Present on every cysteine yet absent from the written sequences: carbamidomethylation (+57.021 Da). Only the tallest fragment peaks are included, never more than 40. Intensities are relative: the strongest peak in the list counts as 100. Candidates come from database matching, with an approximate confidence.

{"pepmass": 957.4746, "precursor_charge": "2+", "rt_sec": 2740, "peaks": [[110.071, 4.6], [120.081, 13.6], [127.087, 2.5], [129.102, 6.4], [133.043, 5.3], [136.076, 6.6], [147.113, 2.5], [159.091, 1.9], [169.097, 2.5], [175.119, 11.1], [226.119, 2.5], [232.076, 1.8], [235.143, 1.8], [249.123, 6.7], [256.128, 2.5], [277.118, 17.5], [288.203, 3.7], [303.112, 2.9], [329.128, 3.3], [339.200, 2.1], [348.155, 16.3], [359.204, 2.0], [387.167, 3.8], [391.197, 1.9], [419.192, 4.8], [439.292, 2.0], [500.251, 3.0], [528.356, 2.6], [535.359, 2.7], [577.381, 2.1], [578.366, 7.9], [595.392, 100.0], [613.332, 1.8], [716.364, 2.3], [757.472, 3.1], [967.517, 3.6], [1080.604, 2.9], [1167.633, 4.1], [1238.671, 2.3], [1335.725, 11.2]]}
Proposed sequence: FEAACPASLQEDPPILR
Reliability: 99%
PTMs: only the fixed ones; Elemental formula: C84H132N22O27S; Theoretical neutral mass: 1912.9353 Da; Precursor mass error: -0.3 ppm; Explained intensity: 80%; Bonds covered: 11 of 16; Organism: Homo sapiens; Precursor neutral mass: 1912.935 Da; Order not shown by the fragments: F1-E2, Q10-D12, P13-I15
Peak annotations: F immonium (120.081), C(cam) immonium (133.043), internal PA (169.097), y1+ (175.119), internal AC (232.076), a2+ (249.123), internal PAS (256.128), b2+ (277.118), y2+ (288.203), internal AAC (303.112), internal ACP (329.128), b3+ (348.155), a4+ (391.197), b4+ (419.192), y5-NH3+ (578.366), y5+ (595.392), y8+ (967.517), y9+ (1080.604), y10+ (1167.633), y11+ (1238.671), y12+ (1335.725)

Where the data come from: Organism: Homo sapiens. Conditions of this sample: clinical group: histologically normal; time: adult; material: CD4+ T cells; extract: SDS-PAGE gel protein fractionation; method: gel fractionation, LTQ Orbitrap Velos; fraction: 20. Fragmentation was done with HCD.